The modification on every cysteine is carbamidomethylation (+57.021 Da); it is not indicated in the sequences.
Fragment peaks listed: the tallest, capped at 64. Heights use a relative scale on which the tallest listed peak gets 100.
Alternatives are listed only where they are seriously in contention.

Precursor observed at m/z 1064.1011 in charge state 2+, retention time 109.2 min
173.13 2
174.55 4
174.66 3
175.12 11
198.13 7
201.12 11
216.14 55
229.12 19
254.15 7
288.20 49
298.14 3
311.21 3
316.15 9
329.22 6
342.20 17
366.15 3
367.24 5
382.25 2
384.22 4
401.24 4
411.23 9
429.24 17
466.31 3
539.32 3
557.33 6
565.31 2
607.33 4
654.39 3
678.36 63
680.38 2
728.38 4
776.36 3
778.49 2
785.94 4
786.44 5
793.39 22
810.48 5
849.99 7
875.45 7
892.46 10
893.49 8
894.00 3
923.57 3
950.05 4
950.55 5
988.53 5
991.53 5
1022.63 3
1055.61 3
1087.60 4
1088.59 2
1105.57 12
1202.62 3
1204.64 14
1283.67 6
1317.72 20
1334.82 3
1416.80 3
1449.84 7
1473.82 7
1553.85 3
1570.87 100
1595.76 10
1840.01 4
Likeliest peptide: IDLSKPGVIVNVVN[Deamidated]AGFDLR
Match probability: 99%
Close rivals: none
PTMs: deamidation on N14
Theoretical neutral mass: 2126.1736 Da
Intensity explained: 88%
Annotation: 175.12 (y1+); 288.20 (y2+); 607.33 (y5+); 678.36 (y6+); 793.39 (y7+); 892.46 (y8+); 991.53 (y9+); 1105.57 (y10+); 1204.64 (y11+); 1317.72 (y12+); 1416.80 (y13+); 1473.82 (y14+); 1570.87 (y15+); 785.94 (y15++); 849.99 (y16++); 950.05 (y18++); 229.12 (b2+); 342.20 (b3+); 429.24 (b4+); 557.33 (b5+); 654.39 (b6+); 810.48 (b8+); 923.57 (b9+); 1022.63 (b10+); 1334.82 (b13+); 1449.84 (b14+); 1840.01 (b18+); 776.36 (y7-NH3+); 1553.85 (y15-NH3+); 411.23 (b4-H2O+); 539.32 (b5-H2O+); 201.12 (a2+); 401.24 (a4+); 198.13 (int(SK-H2O)); 216.14 (int(SK)); 254.15 (int(PGV)); 298.14 (int(DLS-H2O)); 311.21 (int(LSK-H2O)); 316.15 (int(DLS)); 329.22 (int(LSK)); 367.24 (int(PGVI)); 382.25 (int(KPGV)); 466.31 (int(PGVIV)); 786.44 (y15++ isotope); 950.55 (y18++ isotope)

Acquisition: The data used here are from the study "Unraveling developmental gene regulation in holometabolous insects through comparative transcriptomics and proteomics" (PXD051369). organism=Bombyx mori. Recorded for this sample: material: whole animal; time: egg, freshly laid (white); stage: egg. Proteins were cut into peptides with trypsin. The instrument in this experiment was Orbitrap Exploris 480; ions were fragmented by HCD.